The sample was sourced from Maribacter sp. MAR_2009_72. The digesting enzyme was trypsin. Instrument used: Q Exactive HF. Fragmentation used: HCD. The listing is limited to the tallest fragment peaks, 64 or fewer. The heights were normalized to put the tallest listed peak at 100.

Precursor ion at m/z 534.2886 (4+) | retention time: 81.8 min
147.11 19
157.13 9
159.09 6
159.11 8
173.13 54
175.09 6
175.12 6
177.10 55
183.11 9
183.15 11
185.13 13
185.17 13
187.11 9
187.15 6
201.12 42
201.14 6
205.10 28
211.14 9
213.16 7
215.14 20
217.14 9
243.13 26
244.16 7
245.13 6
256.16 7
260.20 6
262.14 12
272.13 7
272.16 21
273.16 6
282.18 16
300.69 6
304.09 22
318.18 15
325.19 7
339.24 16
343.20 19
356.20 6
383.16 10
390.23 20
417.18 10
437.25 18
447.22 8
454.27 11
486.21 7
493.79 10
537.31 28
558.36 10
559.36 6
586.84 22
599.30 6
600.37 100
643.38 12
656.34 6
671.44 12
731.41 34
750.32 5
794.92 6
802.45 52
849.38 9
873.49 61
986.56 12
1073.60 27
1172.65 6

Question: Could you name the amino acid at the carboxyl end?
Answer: K, lysine.

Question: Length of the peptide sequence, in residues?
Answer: Residue count: 20.

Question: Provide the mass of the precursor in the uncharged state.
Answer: 2133.125 Da [(m/z − 1.00728) × 4].

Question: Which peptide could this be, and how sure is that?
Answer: GFLEVGDMLVSLAAMPIKDK
Match confidence: 99%
Other possibilities: none

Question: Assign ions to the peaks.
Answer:
147.11 y1
262.14 y2
390.23 y3
600.37 y5
300.69 y5²⁺
731.41 y6
802.45 y7
873.49 y8
437.25 y8²⁺
986.56 y9
493.79 y9²⁺
1073.60 y10
537.31 y10²⁺
586.84 y11²⁺
643.38 y12²⁺
794.92 y15²⁺
205.10 b2
318.18 b3
447.22 b4
849.38 b8
187.11 y3-NH3²⁺
177.10 a2
157.13 internal-LA-CO
173.13 internal-SL-CO
183.11 internal-SL-H2O
183.15 internal-PI-CO
185.13 internal-LA
185.17 internal-LV-CO
201.12 internal-SL
211.14 internal-PI
213.16 internal-LV
215.14 internal-LE-CO
217.14 internal-ML-CO
243.13 internal-LE
245.13 internal-ML
256.16 internal-LAA
272.16 internal-SLA
339.24 internal-PIK
343.20 internal-SLAA
417.18 internal-GDML
454.27 internal-PIKD

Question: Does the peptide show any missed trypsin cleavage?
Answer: Yes, 1: after K18.

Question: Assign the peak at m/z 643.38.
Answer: The peak at m/z 643.38 is assigned to y12²⁺, which represents the last 12 residues (LVSLAAMPIKDK), charge 2+.

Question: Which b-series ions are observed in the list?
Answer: b2, b3, b4 and b8.

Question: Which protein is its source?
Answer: Pyruvate kinase (pyk, A0ABU7IQZ4, Maribacter cobaltidurans), residues 445 to 464.